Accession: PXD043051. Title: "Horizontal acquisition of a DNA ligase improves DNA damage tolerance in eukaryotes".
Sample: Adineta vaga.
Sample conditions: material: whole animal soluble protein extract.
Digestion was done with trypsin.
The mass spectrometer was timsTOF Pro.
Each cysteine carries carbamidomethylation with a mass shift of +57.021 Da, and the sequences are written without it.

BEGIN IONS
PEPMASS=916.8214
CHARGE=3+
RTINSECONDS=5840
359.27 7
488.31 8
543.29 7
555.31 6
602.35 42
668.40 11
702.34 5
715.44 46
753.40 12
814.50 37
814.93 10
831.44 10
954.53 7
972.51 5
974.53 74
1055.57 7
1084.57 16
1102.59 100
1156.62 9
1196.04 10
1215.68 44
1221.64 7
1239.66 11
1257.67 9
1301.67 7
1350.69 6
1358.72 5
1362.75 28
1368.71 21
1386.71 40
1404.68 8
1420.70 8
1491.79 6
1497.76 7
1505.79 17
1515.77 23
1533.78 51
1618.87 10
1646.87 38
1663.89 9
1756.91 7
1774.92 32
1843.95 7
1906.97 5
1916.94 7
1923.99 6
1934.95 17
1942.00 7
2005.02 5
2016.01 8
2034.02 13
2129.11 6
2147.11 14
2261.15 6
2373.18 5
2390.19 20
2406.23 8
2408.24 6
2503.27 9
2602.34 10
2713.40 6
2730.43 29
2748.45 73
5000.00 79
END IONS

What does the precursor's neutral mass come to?
It comes to 2747.442 Da, via (m/z − 1.00728) × 3.

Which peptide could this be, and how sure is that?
{"IKTPDIGGTATTTQFIECVLNEIVK": "99%"}

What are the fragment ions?
359.27 [y3], 488.31 [y4], 555.31 [b5], 602.35 [y5], 668.40 [b6], 715.44 [y6], 814.50 [y7], 814.93 [b16-NH3++], 954.53 [b10], 974.53 [y8], 1055.57 [b11], 1156.62 [b12], 1239.66 [b13-H2O], 1257.67 [b13], 1301.67 [b24++], 1368.71 [b14-NH3], 1491.79 [y12], 1515.77 [b15-NH3], 1756.91 [b17-H2O], 1774.92 [b17], 1916.94 [b18-H2O], 1934.95 [b18], 2016.01 [b19-H2O], 2034.02 [b19], 2129.11 [b20-H2O], 2147.11 [b20], 2261.15 [b21], 2373.18 [b22-NH3], 2390.19 [b22], 2406.23 [y22], 2503.27 [b23], 2602.34 [b24], 2748.45 [precursor]

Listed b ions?
b5, b6, b10, b11, b12, b13, b17, b18, b19, b20, b21, b22, b23 and b24.